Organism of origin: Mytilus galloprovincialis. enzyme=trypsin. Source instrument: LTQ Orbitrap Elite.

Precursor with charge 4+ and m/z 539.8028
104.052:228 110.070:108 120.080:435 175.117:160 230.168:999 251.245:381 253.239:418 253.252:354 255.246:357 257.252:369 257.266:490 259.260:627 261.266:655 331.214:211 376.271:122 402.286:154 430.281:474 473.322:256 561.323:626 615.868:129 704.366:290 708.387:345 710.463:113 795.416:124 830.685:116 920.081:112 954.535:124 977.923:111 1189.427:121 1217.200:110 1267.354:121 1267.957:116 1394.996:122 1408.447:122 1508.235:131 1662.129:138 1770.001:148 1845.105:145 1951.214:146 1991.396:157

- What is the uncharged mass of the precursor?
  Computed: 2155.182 Da. Method: (m/z − 1.00728) × 4.

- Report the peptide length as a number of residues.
  13 residues.

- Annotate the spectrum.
  104.052 imm M, 120.080 imm F, 230.168 whole tag, 331.214 b1, 376.271 y1, 402.286 a2, 430.281 b2, 473.322 y2, 561.323 b3, 615.868 y7^2+, 708.387 b4, 795.416 b5

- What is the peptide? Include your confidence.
  - (+229.16)-TVMFSMDLGDK(+229.16)PK(+229.16) | near certain

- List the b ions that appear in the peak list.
  b1, b2, b3, b4 and b5.

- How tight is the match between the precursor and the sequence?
  Since the calculated m/z is 539.8070, the error works out to -7.8 ppm.